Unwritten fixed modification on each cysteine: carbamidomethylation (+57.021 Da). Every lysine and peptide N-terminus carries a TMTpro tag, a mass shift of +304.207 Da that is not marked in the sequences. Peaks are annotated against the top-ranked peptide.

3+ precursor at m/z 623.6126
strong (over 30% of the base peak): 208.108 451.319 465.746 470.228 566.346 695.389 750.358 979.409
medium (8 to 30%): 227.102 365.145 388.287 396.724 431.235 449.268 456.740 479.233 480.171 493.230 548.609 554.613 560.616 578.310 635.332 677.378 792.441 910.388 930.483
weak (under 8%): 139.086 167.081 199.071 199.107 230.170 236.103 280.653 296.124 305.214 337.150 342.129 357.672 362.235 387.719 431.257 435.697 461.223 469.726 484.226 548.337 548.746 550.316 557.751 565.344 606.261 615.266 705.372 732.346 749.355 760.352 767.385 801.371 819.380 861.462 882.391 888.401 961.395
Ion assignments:
y1: 451.319
y2: 566.346
y3: 695.389
y4: 792.441
y4^2+: 396.724
b1: 362.235
b2: 449.268
b3: 578.310
b4: 635.332
b5: 750.358
b6: 910.388
y2-H2O: 548.337
y3-H2O: 677.378
y4-H2O^2+: 387.719
y5-H3PO4: 861.462
y5-H3PO4^2+: 431.235
b2-H2O: 431.257
b5-H2O: 732.346
b7-H3PO4: 979.409
a3: 550.316
a6: 882.391
int PE-CO: 199.107
int PE: 227.102
int PED: 342.129
whole tag: 305.214
Proposed peptides: {"GSEGDCS[+79.9663]PEDK": "99%"}
Calculated mass: 1867.8156 Da
Mass error: +0.2 ppm
Share of listed intensity explained: 58%
Protein's organism: Homo sapiens
Measured neutral mass: 1867.816 Da

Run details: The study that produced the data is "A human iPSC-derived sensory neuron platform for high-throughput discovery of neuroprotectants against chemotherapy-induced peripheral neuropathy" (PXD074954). The sample comes from Homo sapiens. Experimental condition: run type: fraction series; extract: Fe-NTA phosphopeptide enrichment; fraction: 7. The peptides result from digestion with trypsin. Tandem mass spectra were obtained on Orbitrap Ascend by means of HCD fragmentation.